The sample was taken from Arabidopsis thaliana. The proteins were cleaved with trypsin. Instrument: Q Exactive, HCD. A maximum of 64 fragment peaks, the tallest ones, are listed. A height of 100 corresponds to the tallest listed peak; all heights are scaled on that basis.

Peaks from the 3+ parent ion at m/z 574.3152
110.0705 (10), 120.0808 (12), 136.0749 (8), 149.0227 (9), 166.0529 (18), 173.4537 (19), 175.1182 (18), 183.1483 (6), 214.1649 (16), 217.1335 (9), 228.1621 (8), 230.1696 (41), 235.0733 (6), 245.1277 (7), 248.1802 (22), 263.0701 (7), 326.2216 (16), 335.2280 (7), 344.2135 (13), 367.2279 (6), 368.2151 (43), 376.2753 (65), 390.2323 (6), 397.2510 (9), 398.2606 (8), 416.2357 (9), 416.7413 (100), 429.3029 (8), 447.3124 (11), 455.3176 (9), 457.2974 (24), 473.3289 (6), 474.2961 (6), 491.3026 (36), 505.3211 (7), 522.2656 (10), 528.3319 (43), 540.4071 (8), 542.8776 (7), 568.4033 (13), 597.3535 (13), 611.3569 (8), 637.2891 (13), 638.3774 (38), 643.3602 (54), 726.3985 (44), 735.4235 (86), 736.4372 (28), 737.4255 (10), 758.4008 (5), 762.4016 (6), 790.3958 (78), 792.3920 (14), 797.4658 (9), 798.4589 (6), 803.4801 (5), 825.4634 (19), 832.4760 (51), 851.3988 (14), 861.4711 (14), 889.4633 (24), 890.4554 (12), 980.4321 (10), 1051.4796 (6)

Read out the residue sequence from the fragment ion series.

The precursor at m/z 574.3152 with charge 3+ has a neutral mass of 1719.924 Da.

y series from the C-terminal end, starting value H2O + H+ (19.018):
y1 376.2753: +357.2575 = K(+229.16)
y2 491.3026: +115.0273 = D
y4 735.4235: +244.1209 = a gap that could be F + P, or L/I + M
y5 832.4760: +97.0525 = P
Between the last y ion and the whole peptide (MH+): 888.46 = a stretch of undetermined residues

b series, N-terminal end first, starting from the mass of a proton (1.007):
b1 344.2135: +343.2062 = N with the terminal +229.16
b2 457.2974: +113.0839 = L/I
b3 528.3319: +71.0345 = A
b4 643.3602: +115.0283 = maybe D
b5 790.3958: +147.0356 = M(+15.99)
b6 889.4633: +99.0675 = V

Putting the steps together: [TMT6plex]-NLA{115.0283}M[Oxidation]VP{244.1209}DK[TMT6plex]. This is not a full sequence. L = Leu or Ile.

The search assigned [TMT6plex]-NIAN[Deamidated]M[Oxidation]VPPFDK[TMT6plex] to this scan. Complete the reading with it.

115.0283 = N[Deamidated] (calculated 115.027)
244.1209 = PF (calculated 244.121)
Its calculated mass is 1719.927 Da, and the precursor gives 1719.924.

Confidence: near certain
Assignments:
imm(F) 120.0808
int. PF-CO 217.1335
whole tag 230.1696
int. N[Deamidated]M[Oxidation]-CO 235.0733
int. PF 245.1277
int. N[Deamidated]M[Oxidation] 263.0701
b(1) 344.2135
y(4) 2+ 368.2151
y(1) 376.2753
y(5) 2+ 416.7413
a(2) 429.3029
b(2) 457.2974
y(2) 491.3026
b(3) 528.3319
b(4) 643.3602
b(5)-CH4SO 726.3985
y(4) 735.4235
a(5) 762.4016
b(5) 790.3958
b(6)-CH4SO 825.4634
y(5) 832.4760
a(6) 861.4711
b(6) 889.4633